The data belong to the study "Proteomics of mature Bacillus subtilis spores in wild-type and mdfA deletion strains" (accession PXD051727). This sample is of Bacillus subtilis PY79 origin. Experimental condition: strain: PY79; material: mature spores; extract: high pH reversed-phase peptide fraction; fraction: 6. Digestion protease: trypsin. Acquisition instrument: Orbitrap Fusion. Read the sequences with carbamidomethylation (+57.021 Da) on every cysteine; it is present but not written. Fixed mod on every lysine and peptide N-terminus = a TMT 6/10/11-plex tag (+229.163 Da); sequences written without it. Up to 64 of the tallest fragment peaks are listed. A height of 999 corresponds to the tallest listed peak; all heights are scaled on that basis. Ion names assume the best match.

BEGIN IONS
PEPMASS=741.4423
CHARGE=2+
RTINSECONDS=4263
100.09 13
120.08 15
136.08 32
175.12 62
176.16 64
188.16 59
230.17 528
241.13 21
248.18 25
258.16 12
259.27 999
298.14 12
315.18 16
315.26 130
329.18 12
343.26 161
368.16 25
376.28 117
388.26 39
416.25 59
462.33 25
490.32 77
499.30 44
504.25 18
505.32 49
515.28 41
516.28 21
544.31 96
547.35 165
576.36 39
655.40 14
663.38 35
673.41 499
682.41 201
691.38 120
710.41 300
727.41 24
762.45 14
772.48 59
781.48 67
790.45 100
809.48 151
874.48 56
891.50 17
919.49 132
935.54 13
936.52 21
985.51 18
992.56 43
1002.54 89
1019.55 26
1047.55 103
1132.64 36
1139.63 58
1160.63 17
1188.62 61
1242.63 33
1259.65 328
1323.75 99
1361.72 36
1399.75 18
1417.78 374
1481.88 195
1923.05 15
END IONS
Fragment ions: y1 = 376.28; y2 = 505.32; y3 = 576.36; y4 = 673.41; y5 = 772.48; y6 = 935.54; y7 = 992.56; y8 = 1139.63; b1 = 343.26; b2 = 490.32; b3 = 547.35; b4 = 710.41; b5 = 809.48; y4-H2O = 655.40; a1 = 315.26; a2 = 462.33; a4 = 682.41; a5 = 781.48; prec = 1481.88; internal-PAE = 298.14; internal-FGY = 368.16; Imm-F = 120.08; Imm-Y = 136.08; whole tag = 230.17
Proposed sequence: LFGYVPAEK (99%)
Modifications: only the fixed ones
Elemental formula: C66[13C]8H114N12[15N]2O17
Cleavages seen: 8 of 8
Protein match: Probable metallo-hydrolase YhfI (yhfI, O07607)
Protein's organism: Bacillus subtilis
Precursor neutral mass: 1480.870 Da
Order not fixed by the main ion series: none
Apparently also in the isolation window: WQFVEQIM(+15.99)R, 2+, precursor 741.39. Ions: y1 = 175.12; b2 = 544.31; b3 = 691.38; b4 = 790.45; b5 = 919.49; b6 = 1047.55; b7 = 1160.63